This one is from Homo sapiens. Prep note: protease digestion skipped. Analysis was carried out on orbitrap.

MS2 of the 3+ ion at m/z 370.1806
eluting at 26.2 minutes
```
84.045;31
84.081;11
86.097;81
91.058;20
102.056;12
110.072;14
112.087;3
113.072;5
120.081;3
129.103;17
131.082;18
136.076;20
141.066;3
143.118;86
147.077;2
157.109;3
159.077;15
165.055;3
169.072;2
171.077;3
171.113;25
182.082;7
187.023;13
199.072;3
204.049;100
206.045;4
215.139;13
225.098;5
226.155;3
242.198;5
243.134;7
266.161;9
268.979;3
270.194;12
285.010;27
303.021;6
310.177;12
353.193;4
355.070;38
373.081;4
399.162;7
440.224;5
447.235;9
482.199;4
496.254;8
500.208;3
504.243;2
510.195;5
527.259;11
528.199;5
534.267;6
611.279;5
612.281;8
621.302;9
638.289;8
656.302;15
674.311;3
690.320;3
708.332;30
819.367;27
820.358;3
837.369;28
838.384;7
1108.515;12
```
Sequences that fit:
#1 TGIESSSHKY (99%)
Mods: none
Calculated mass: 1107.5197 Da
Bond coverage: 9 of 9
Source protein: Delta(24)-sterol reductase (DHCR24, Q15392)
Taxon: Homo sapiens
Precursor neutral mass: 1107.520 Da
Order not fixed by the main ion series: none
Annotated peaks:
* 86.097 = imm(L/I)
* 84.045 = imm(E-H2O)
* 708.332 = y6
* 837.369 = y7
* 819.367 = y7-H2O
* 136.076 = imm(Y)
* 131.082 = a2
* 159.077 = b2
* 110.072 = imm(H)
* 310.177 = y2
* 102.056 = imm(E)
* 84.081 = imm(K-NH3)
* 447.235 = y3
* 621.302 = y5
* 399.162 = internal SSSH
* 182.082 = y1
* 534.267 = y4
* 440.224 = internal SSHK
* 353.193 = internal SHK
* 690.320 = y6-H2O
* 141.066 = b2-H2O
* 147.077 = y2-NH3 2+
* 504.243 = y9 2+